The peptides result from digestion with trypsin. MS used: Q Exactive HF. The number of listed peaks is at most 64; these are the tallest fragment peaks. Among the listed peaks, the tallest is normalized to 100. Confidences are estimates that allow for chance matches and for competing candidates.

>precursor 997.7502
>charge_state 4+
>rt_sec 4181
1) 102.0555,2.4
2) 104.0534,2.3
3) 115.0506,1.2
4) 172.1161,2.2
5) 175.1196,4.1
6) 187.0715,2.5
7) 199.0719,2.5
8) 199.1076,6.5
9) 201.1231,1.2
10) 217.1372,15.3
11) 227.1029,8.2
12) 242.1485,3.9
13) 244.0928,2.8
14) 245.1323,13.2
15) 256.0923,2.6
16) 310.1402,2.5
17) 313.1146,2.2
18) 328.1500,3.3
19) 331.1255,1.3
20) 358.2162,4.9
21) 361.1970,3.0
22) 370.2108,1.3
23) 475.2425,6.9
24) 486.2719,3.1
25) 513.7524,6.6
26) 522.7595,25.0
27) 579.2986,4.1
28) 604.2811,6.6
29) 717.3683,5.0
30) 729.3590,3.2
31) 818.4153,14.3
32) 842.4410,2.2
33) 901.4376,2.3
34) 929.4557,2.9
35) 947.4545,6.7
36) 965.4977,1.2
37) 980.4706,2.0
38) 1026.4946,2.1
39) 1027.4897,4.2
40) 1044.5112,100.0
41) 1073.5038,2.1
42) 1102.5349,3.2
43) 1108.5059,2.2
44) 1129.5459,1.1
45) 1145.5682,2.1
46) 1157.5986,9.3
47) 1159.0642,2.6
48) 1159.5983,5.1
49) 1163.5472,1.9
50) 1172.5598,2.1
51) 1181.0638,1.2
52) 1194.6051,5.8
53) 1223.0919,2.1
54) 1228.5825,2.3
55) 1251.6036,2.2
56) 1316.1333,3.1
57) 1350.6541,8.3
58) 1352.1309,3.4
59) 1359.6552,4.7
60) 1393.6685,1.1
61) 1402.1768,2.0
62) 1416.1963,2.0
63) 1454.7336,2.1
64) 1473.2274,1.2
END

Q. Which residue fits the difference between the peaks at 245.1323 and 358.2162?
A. The gap is 113.0839, which matches leucine or isoleucine (L/I), residue mass 113.0841.

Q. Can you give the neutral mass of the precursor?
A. Subtract 1.00728 from the m/z and multiply the result by 4: 3986.972 Da.

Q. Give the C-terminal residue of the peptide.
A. Arginine, i.e. R.

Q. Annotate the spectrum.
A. y1 = 175.1196; y2 = 361.1970; y3 = 475.2425; y4 = 604.2811; y5 = 717.3683; y6 = 818.4153; y7 = 947.4545; y8 = 1044.5112; y8++ = 522.7595; y9 = 1157.5986; y9++ = 579.2986; b2 = 245.1323; b3 = 358.2162; b4 = 486.2719; b6 = 729.3590; b7 = 842.4410; b12 = 1454.7336; b16++ = 965.4977; b18++ = 1102.5349; b19++ = 1159.0642; b20++ = 1194.6051; b21++ = 1223.0919; b22++ = 1251.6036; b23++ = 1316.1333; b24++ = 1359.6552; b25++ = 1416.1963; y7-H2O = 929.4557; y8-H2O = 1026.4946; y8-NH3 = 1027.4897; y8-H2O++ = 513.7524; b24-H2O++ = 1350.6541; a2 = 217.1372; int GG = 115.0506; int GE = 187.0715; int PE-CO = 199.1076; int LS = 201.1231; int PE = 227.1029; int LQ = 242.1485; int QD = 244.0928; int PET-H2O = 310.1402; int PET = 328.1500; int GGES = 331.1255; int LQQ = 370.2108; immonium E = 102.0555; immonium M = 104.0534

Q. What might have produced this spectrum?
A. MLLQQDLSSYKFPHLQNC(cam)LAGGESLLPETLENWR
ID confidence: 99%

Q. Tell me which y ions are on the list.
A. y1, y2, y3, y4, y5, y6, y7, y8 and y9.

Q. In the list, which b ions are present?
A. b2, b3, b4, b6, b7, b12, b16, b18, b19, b20, b21, b22, b23, b24 and b25.

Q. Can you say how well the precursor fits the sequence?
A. Against the calculated m/z of 997.7487, the error is +1.5 ppm.

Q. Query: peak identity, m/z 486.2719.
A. Assignment for m/z 486.2719: b4, i.e. the first 4 residues (MLLQ), charge 1+.